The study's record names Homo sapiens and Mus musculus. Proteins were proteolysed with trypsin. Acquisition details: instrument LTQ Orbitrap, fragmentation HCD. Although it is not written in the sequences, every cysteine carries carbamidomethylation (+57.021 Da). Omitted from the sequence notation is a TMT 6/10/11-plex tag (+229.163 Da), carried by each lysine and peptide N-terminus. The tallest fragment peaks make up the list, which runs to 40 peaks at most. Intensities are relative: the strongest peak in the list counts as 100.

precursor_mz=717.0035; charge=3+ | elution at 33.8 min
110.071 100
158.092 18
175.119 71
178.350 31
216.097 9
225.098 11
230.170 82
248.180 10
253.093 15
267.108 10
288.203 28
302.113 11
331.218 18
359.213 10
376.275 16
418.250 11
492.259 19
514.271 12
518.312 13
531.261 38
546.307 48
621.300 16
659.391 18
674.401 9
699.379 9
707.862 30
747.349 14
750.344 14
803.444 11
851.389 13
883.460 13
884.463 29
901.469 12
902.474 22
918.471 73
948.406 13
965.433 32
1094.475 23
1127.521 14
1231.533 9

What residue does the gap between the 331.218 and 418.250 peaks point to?
The difference is 87.032, which corresponds to serine (S), residue mass 87.032.

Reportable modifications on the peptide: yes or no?
No, there is none to report.

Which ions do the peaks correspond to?
- y(1), 175.119
- y(4), 492.259
- y(5), 621.300
- y(6), 750.344
- y(7), 851.389
- y(8), 965.433
- y(9), 1094.475
- y(10), 1231.533
- b(1), 331.218
- b(2), 418.250
- b(3), 546.307
- b(4), 659.391
- b(6), 803.444
- b(7), 918.471
- y(1)-NH3, 158.092
- y(8)-NH3, 948.406
- a(3), 518.312
- internal SQ, 216.097
- internal DH-CO, 225.098
- internal DH, 253.093
- internal HE, 267.108
- H immonium, 110.071
- intact tag, 230.170

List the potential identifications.
TSQLGSDHENTEEVSMR
Assignment confidence: 99%
Close rivals: n/a

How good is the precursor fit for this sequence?
The m/z calculates to 717.0058, so the error is -3.2 ppm.

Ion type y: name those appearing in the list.
y1, y4, y5, y6, y7, y8, y9 and y10.